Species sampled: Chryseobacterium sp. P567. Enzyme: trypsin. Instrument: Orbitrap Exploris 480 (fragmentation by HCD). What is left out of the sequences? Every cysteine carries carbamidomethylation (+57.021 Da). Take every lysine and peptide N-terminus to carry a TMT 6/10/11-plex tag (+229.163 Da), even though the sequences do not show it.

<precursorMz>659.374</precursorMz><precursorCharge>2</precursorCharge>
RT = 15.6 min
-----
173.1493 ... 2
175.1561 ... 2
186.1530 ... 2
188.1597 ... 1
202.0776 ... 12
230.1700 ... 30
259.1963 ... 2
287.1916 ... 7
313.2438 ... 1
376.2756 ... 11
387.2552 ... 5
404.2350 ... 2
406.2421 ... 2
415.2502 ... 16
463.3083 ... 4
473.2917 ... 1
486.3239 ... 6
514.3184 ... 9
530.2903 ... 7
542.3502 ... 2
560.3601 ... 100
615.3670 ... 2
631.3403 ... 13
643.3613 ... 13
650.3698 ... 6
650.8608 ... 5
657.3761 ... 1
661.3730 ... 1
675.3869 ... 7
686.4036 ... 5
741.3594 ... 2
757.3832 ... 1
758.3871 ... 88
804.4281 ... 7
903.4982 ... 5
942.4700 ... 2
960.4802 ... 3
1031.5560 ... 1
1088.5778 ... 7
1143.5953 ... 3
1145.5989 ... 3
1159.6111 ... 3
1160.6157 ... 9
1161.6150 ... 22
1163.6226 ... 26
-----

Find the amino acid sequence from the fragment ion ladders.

The precursor sits at m/z 659.374 with charge 2+, so the neutral mass is 1316.733 Da.

From a start of water plus a proton (19.018), the y ions read from the C-terminal end:
y1 376.2756: +357.2578 = K(+229.16)
y2 463.3083: +87.0327 = S
y3 560.3601: +97.0518 = P
y4 675.3869: +115.0268 = D
y5 804.4281: +129.0412 = E
y6 903.4982: +99.0701 = V
y7 1031.5560: +128.0578 = Q
Delta (MH+ - last y): 286.18 = G with the terminal +229.16

b ions in order from the N-terminus, measured from a proton (1.007):
b1 287.1916: +286.1843 = G with the terminal +229.16
b2 415.2502: +128.0586 = Q
b3 514.3184: +99.0682 = V
b4 643.3613: +129.0429 = E
b5 758.3871: +115.0258 = D
b7 942.4700: +184.0829 = a gap that could be P + S
From the final b ion to the full peptide (MH+, water subtracted): 357.26 = K(+229.16)

Matched to GQVEDPSK, 1316.734 Da calc.

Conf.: confident, 99%
Fragment assignments: tag ion = 230.1700, a1 = 259.1963, b1 = 287.1916, y1 = 376.2756, a2 = 387.2552, b2 = 415.2502, y2 = 463.3083, a3 = 486.3239, b3 = 514.3184, y3-H2O = 542.3502, y3 = 560.3601, a4 = 615.3670, b4 = 643.3613, parent-H2O++ = 650.3698, parent-NH3++ = 650.8608, y4-H2O = 657.3761, y4 = 675.3869, b5-NH3 = 741.3594, b5 = 758.3871, y5 = 804.4281, y6 = 903.4982, b7 = 942.4700, y7 = 1031.5560